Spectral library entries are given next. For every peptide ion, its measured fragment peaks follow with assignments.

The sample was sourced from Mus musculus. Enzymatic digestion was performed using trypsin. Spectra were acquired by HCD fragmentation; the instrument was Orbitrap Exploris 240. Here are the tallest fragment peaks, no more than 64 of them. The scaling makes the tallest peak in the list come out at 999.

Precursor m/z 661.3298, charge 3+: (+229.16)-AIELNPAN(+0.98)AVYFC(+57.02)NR
110.070[48]
112.086[29] [immonium R-17]
116.069[24]
120.079[59] [immonium F]
133.041[45] [immonium C(cam)]
136.074[170] [immonium Y]
141.100[166] [PA-28 internal]
158.090[44] [y(1)-17]
159.074[48] [AN(+0.98)-28 internal]
159.089[23]
165.100[24]
169.095[92] [PA internal]
175.116[121] [y(1)]
187.068[38] [AN(+0.98) internal]
197.126[31]
228.104[45]
228.131[43] [LN internal]
230.166[113] [cleaved tag]
235.141[32] [VY-28 internal]
241.115[28]
248.177[23]
249.083[26]
263.134[30] [VY internal]
272.131[74] [y(2)-17]
273.208[45] [a(1)]
283.140[40] [YF-28 internal]
284.119[108] [PAN(+0.98) internal]
286.135[50] [N(+0.98)AV internal]
289.158[38] [y(2)]
301.202[192] [b(1)]
308.101[38] [FC(+57.02) internal]
311.134[29] [YF internal]
327.161[28]
355.155[52] [PAN(+0.98)A internal]
376.270[44]
386.290[51] [a(2)]
414.285[250] [b(2)]
415.133[50]
432.159[93] [y(3)-17]
434.254[24]
449.184[57] [y(3)]
461.259[35]
515.331[113] [a(3)]
543.325[999] [b(3)]
579.224[61] [y(4)-17]
596.251[163] [y(4)]
628.413[72] [a(4)]
638.398[35] [b(4)-18]
656.407[567] [b(4)]
725.427[87]
742.285[53] [y(5)-17]
742.453[156] [a(5)]
753.423[63] [b(5)-17]
759.311[330] [y(5)]
770.447[984] [b(5)]
858.378[224] [y(6)]
912.387[25] [y(7)-17]
929.413[288] [y(7)]
998.435[24]
999.423[45]
1027.413[66] [y(8)-17]
1044.438[454] [y(8)]
1115.476[98] [y(9)]
1212.530[34] [y(10)]
P(correct): 0.99

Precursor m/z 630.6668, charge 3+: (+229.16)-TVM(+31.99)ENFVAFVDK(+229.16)
110.070[13]
120.079[999] [immonium F]
120.083[19]
136.041[23]
143.116[17] [VA-28 internal]
150.009[12]
156.018[12]
157.064[14]
163.955[12]
171.110[16] [VA internal]
173.147[27]
178.276[12]
191.115[68] [AF-28 internal]
219.109[43] [AF internal]
219.146[78] [FV-28 internal]
222.957[12]
226.078[32] [EN-18 internal]
228.100[39]
230.167[191] [cleaved tag]
244.089[32] [EN internal]
247.140[21] [FV internal]
248.176[22]
293.076[20] [M(+31.99)E internal]
297.156[14]
328.124[19]
331.213[39] [b(1)]
376.270[387] [y(1)]
389.105[14] [M(+31.99)EN-18 internal]
407.116[19] [M(+31.99)EN internal]
412.270[13] [b(2)-18]
418.697[22]
430.279[170] [b(2)]
458.983[12]
491.263[17]
491.295[494] [y(2)]
491.326[21]
492.232[39]
519.254[15]
590.361[321] [y(3)]
593.307[260] [b(3)]
646.357[14]
694.351[72] [a(4)]
722.346[332] [b(4)]
737.427[187] [y(4)]
782.758[12]
791.365[27]
808.393[147] [a(5)]
808.463[268] [y(5)]
818.374[19] [b(5)-18]
835.388[15]
836.332[14]
836.387[981] [b(5)]
907.529[17] [y(6)]
938.436[17]
955.457[194] [a(6)]
983.453[361] [b(6)]
1037.502[13]
1054.527[26] [a(7)]
1082.521[59] [b(7)]
1153.557[49] [b(8)]
1243.334[12]
1543.836[15]
1618.486[13]
1661.663[12]
P(correct): 0.90

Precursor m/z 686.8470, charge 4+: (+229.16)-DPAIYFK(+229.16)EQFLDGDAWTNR
119.047[47]
120.079[840] [immonium F]
132.079[46]
136.074[841] [immonium Y]
159.089[277] [immonium W]
175.116[125] [y(1)]
228.106[94]
230.125[48]
230.166[573] [cleaved tag]
240.094[61]
272.131[48] [y(2)-17]
283.139[75]
288.078[67] [DGD internal]
289.157[51] [y(2)]
313.238[52]
330.265[48]
345.192[403] [b(1)]
356.150[48]
373.177[60] [y(3)-17]
376.269[55]
386.253[67]
390.203[175] [y(3)]
442.243[109] [b(2)]
485.285[155] [a(3)]
487.300[418] [K(+229.16)E internal]
504.327[90]
505.327[161] [FK(+229.16) internal]
513.279[902] [b(3)]
558.281[233]
574.332[102]
576.280[210] [y(4)]
598.367[265] [a(4)]
602.325[110]
615.357[102] [K(+229.16)EQ internal]
626.361[999] [b(4)]
633.376[169]
634.366[124] [FK(+229.16)E internal]
647.315[581] [y(5)]
647.373[339] [b(7)^2]
651.393[82]
659.327[126]
659.419[206]
668.386[172] [YFK(+229.16) internal]
669.403[138]
697.895[116]
711.893[370] [b(8)^2]
761.426[62] [a(5)]
761.925[200]
762.341[78] [y(6)]
762.425[289] [FK(+229.16)EQ internal]
775.922[461] [b(9)^2]
789.421[339] [b(5)]
797.426[100] [YFK(+229.16)E internal]
814.451[47]
819.360[509] [y(7)]
835.458[120]
849.454[117] [b(10)^2]
916.373[58] [y(8)-18]
925.480[83]
934.385[488] [y(8)]
949.553[50] [PAIYFK(+229.16) internal]
1047.469[150] [y(9)]
1194.531[77] [y(10)]
1206.650[65]
P(correct): 0.99